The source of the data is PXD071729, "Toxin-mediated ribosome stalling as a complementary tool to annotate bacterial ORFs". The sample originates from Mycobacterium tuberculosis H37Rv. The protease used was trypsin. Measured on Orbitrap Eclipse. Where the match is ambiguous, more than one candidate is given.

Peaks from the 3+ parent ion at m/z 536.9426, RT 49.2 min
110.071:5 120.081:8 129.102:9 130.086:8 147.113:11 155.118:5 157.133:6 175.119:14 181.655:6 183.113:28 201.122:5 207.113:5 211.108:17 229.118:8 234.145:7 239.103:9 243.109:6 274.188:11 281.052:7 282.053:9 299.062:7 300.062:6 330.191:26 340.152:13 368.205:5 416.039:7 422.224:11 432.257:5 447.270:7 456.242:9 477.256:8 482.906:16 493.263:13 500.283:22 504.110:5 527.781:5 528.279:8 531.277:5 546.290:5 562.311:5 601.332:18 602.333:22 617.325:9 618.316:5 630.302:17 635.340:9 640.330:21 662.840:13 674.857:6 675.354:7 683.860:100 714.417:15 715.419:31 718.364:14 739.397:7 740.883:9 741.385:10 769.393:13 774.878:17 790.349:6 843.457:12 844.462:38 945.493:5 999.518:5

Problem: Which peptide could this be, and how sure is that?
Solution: {"AGNPNRPYVFASTSK": "high"}

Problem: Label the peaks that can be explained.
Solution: {"imm F": 120.081, "y1-H2O": 129.102, "y1-NH3": 130.086, "y1": 147.113, "y2": 234.145, "b3": 243.109, "int PNR": 368.205, "y4": 422.224, "y12³⁺": 456.242, "y5": 493.263, "y11²⁺": 635.340, "y6": 640.330, "y12-H2O²⁺": 674.857, "y12-NH3²⁺": 675.354, "y12²⁺": 683.860, "y7": 739.397, "y13²⁺": 740.883, "y13²⁺ M+1": 741.385, "y14²⁺": 769.393, "y9": 999.518}